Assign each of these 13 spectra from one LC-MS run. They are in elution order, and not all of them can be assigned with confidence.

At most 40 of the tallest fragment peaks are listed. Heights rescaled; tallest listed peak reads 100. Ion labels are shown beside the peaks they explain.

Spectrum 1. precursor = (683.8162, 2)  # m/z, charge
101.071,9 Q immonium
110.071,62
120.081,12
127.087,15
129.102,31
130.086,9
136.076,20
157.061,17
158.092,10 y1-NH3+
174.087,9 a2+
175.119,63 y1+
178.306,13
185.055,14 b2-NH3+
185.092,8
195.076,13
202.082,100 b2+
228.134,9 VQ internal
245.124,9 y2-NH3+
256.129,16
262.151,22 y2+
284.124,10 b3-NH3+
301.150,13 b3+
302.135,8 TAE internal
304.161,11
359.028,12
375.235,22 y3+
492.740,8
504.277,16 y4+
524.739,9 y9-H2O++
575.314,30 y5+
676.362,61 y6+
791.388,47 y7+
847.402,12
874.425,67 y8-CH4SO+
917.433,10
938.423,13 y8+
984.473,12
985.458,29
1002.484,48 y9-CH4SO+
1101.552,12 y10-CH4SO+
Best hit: SNVQM(ox)DTAEISR
Probability: 0.99

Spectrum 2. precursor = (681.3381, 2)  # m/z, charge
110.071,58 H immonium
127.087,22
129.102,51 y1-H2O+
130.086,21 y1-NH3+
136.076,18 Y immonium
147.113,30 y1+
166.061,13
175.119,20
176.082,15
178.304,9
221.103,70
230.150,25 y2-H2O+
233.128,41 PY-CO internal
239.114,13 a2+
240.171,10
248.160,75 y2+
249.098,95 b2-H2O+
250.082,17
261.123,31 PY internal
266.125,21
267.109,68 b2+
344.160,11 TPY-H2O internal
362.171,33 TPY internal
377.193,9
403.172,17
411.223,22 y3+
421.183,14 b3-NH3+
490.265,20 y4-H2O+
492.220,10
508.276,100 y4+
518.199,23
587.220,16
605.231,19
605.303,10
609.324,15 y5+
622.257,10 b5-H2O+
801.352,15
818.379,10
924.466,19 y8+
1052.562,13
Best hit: EHK(carb)DSLTPYTK
Probability: 0.90

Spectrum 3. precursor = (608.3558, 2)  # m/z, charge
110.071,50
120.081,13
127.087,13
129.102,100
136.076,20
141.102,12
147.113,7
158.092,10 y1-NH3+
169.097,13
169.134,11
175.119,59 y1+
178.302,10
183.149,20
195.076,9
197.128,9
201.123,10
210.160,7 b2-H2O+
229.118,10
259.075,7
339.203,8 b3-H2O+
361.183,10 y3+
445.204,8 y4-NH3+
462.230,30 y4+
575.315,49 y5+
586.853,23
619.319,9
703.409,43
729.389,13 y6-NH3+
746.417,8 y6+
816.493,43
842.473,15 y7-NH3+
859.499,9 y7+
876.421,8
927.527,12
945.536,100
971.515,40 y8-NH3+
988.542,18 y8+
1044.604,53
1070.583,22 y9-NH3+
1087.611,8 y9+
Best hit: KVELK(carb)ITGER
Probability: 0.85

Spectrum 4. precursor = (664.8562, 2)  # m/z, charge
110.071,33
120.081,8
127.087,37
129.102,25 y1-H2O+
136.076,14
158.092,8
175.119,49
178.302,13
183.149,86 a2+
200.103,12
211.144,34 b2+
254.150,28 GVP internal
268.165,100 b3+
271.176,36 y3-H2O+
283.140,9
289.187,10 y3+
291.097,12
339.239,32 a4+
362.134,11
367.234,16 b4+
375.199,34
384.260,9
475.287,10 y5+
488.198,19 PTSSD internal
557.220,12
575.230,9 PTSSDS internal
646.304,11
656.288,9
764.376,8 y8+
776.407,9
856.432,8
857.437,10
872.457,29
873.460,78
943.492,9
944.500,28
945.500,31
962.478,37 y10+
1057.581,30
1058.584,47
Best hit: PIGVPTSSDSVAAK
Probability: 0.90

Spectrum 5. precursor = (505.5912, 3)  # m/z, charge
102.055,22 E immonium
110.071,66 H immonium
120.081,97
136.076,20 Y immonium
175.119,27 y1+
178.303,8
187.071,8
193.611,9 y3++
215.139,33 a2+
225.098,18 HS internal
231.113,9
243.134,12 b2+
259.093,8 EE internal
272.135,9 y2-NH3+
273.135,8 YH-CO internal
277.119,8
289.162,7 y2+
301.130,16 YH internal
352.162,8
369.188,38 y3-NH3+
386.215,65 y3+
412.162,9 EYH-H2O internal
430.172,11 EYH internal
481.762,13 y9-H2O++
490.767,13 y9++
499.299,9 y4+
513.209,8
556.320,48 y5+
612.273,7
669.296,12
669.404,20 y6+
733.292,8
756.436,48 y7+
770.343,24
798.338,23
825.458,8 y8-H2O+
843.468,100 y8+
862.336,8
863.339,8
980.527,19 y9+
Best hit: LEEYHSSLGLPNR
Probability: 0.99

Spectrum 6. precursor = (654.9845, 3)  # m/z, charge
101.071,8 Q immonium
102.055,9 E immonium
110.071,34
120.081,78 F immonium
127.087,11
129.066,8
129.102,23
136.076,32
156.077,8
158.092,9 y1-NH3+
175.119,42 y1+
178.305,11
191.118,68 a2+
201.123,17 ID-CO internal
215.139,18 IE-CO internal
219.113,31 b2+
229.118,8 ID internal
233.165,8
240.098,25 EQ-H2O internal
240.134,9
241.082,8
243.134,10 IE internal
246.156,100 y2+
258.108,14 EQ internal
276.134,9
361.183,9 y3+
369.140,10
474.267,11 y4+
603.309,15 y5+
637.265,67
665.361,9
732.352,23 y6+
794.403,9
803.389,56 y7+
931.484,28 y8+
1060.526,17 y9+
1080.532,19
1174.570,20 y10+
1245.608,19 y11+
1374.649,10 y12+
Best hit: AFIEQEANEKAEEIDAR
Probability: 0.99

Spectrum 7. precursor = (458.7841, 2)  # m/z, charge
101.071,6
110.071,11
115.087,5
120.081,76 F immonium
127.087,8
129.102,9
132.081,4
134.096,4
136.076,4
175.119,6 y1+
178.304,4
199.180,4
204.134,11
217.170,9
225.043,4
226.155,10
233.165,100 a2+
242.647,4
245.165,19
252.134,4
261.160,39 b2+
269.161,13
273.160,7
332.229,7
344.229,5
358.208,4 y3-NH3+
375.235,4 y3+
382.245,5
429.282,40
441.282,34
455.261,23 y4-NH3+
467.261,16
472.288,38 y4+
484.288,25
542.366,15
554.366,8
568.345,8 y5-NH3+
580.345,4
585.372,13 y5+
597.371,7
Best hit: FIALPSLR
Probability: 0.99

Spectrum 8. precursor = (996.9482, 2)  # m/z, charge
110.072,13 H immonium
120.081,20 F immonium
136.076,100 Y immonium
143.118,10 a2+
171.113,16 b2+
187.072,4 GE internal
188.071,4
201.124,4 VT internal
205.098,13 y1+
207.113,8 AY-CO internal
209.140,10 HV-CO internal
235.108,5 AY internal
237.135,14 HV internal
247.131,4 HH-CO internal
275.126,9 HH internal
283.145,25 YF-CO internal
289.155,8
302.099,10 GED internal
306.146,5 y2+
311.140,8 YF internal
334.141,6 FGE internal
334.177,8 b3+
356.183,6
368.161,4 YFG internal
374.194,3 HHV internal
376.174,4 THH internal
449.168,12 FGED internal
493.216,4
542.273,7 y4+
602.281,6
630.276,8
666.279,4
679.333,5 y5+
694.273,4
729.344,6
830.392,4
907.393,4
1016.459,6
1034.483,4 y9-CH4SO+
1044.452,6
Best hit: VAYFGEDIGM(ox)NTHHVTW
Probability: 0.85

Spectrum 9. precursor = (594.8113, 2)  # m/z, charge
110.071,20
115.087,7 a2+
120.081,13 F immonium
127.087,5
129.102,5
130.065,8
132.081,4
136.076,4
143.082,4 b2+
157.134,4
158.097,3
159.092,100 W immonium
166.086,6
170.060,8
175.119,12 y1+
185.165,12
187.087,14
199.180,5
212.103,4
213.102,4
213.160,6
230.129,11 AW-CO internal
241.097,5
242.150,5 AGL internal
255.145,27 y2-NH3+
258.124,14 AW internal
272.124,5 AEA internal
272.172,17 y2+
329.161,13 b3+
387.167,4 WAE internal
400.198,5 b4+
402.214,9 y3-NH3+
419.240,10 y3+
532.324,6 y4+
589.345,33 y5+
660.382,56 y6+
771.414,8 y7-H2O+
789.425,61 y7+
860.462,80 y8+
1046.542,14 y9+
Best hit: AAWAEAGLFPR
Probability: 0.99

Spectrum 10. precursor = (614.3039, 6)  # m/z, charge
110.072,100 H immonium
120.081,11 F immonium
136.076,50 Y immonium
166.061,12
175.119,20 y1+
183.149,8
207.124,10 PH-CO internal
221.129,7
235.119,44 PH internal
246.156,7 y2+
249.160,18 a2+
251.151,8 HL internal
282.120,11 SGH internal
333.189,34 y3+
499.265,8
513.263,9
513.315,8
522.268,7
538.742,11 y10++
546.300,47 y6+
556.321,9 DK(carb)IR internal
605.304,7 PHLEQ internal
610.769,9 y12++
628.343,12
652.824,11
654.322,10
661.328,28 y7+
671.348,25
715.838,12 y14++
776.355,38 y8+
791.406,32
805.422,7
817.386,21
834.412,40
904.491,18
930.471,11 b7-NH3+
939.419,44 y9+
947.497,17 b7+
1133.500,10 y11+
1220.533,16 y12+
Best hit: IYDK(carb)IRDPHLEQLSHTFNPLSGHYDDGGVSAR
Probability: 0.20
Next best: (carb)-IYDKIRDPHLEQLSHTFNPLSGHYDDGGVSAR (0.15)
The site of the modification is ambiguous.

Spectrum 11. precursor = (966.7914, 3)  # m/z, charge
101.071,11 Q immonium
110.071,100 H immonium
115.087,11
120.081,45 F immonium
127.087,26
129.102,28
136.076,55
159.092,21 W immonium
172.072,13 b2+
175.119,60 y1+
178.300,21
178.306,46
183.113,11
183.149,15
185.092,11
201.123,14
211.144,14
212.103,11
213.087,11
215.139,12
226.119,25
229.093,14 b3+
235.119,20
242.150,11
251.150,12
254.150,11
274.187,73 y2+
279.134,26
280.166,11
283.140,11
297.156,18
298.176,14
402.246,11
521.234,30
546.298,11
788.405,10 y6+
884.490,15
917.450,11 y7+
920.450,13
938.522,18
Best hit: GNGLTLM(ox)HVHDGTFQENIENWVDVR with an M+1 precursor
Probability: 0.75

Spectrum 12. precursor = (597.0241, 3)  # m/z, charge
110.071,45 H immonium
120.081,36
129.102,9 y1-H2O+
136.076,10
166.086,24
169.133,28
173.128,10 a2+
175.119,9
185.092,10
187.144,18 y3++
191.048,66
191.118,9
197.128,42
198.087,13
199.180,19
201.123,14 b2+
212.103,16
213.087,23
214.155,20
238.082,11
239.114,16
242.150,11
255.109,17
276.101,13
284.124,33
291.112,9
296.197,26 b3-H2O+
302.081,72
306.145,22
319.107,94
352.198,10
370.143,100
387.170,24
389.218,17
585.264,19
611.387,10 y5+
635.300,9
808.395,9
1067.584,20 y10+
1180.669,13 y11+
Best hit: LSLPVVLGENGVTHIIK
Probability: 0.85

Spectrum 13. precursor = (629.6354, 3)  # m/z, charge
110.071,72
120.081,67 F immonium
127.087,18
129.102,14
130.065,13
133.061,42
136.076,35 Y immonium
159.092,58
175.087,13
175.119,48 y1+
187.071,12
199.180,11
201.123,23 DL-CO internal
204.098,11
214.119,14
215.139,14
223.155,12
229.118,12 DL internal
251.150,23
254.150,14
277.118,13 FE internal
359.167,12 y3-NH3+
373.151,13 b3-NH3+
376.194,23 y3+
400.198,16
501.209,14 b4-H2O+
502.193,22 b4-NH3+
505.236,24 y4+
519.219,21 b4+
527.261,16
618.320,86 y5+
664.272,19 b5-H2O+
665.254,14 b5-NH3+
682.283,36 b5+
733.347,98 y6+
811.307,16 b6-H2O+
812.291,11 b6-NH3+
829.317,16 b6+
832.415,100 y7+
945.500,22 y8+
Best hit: QNFEYM(ox)LLVDLENSR
Probability: 0.99

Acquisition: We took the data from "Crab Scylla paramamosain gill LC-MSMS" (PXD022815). The biological source of the sample is Scylla paramamosain. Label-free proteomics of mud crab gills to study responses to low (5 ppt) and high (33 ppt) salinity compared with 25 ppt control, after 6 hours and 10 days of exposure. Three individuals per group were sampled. The digestion used trypsin. Tandem mass spectra were obtained on Orbitrap Fusion Lumos by means of HCD fragmentation.